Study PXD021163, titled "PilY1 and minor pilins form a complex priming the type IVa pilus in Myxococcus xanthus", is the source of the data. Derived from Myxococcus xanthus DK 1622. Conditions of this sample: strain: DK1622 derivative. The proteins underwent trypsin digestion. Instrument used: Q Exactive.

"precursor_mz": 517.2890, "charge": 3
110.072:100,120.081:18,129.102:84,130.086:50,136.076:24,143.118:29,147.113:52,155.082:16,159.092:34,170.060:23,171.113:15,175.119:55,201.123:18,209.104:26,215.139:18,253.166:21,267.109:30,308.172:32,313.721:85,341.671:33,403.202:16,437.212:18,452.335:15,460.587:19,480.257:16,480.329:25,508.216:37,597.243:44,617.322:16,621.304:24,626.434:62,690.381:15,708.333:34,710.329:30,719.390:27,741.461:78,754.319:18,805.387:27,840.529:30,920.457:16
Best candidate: VAHEC[Carbamidomethyl]IVDLRPLK
Confidence in the match: 99%
Modifications: carbamidomethylation on C5
Precursor error: +0.3 ppm
Bonds covered: 8 of 12
From protein: Glycine dehydrogenase (decarboxylating) (gcvP, Q1D7X2)
Residues: 813-825
Precursor neutral mass: 1548.845 Da
Residues the ladder does not order: V1-A2, L9-L12
Peaks accounted for:
110.072:100 (imm H),120.081:18 (unassigned),129.102:84 (y1-H2O),130.086:50 (y1-NH3),136.076:24 (unassigned),143.118:29 (a2),147.113:52 (y1),155.082:16 (unassigned),159.092:34 (unassigned),170.060:23 (unassigned),171.113:15 (b2),175.119:55 (unassigned),201.123:18 (unassigned),209.104:26 (internal AH),215.139:18 (unassigned),253.166:21 (unassigned),267.109:30 (internal HE),308.172:32 (b3),313.721:85 (y5^2+),341.671:33 (unassigned),403.202:16 (unassigned),437.212:18 (b4),452.335:15 (unassigned),460.587:19 (y11^3+),480.257:16 (unassigned),480.329:25 (internal LRPL),508.216:37 (unassigned),597.243:44 (b5),617.322:16 (unassigned),621.304:24 (unassigned),626.434:62 (y5),690.381:15 (y11^2+),708.333:34 (unassigned),710.329:30 (b6),719.390:27 (unassigned),741.461:78 (y6),754.319:18 (unassigned),805.387:27 (unassigned),840.529:30 (y7),920.457:16 (unassigned)